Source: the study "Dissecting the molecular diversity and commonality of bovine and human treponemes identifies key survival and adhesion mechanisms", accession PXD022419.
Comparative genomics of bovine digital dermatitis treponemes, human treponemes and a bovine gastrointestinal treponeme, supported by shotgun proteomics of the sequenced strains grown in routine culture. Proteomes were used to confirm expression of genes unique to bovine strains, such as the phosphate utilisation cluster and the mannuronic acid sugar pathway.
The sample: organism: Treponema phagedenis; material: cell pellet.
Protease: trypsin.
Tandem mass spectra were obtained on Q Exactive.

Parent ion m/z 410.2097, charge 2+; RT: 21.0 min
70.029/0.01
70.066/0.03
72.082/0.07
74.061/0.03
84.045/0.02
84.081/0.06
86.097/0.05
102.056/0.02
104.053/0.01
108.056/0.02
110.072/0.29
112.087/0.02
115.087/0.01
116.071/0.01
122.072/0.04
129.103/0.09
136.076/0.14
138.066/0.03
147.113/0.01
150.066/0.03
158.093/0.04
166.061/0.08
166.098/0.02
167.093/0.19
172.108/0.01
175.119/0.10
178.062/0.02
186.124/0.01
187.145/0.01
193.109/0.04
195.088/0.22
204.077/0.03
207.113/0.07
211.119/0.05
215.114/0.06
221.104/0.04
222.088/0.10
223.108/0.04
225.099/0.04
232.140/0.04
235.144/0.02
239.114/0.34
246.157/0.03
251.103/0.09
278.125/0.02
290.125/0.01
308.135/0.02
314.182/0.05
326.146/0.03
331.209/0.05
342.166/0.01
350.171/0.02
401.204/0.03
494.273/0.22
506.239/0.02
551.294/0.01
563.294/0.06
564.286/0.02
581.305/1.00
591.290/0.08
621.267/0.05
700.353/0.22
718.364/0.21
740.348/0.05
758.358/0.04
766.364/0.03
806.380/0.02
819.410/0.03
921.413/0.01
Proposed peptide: THSYVGR
Match probability: 99%
Modified residues: none; Elemental formula: C35H54N12O11; Calculated mass: 818.4035 Da; Error: +1.6 ppm; Matched intensity: 67%; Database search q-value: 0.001; From protein: Large ribosomal subunit protein bL20 (rplT, A0A0B7H092); Residues: 44-50; Observed mass: 818.405 Da; Residues whose order the peaks leave open: none
Peak annotations: 175.119 (y1+), 232.140 (y2+), 331.209 (y3+), 494.273 (y4+), 581.305 (y5+), 718.364 (y6+), 239.114 (b2+), 326.146 (b3+), 158.093 (y1-NH3+), 215.114 (y2-NH3+), 314.182 (y3-NH3+), 563.294 (y5-H2O+), 700.353 (y6-H2O+), 221.104 (b2-H2O+), 308.135 (b3-H2O+), 74.061 (a1+), 211.119 (a2+), 401.204 (precursor-H2O++), 819.410 (precursor+), 223.108 (SY-CO internal), 225.099 (HS internal), 251.103 (SY internal), 350.171 (SYV internal), 72.082 (V immonium), 110.072 (H immonium), 112.087 (R-NH3 immonium), 136.076 (Y immonium)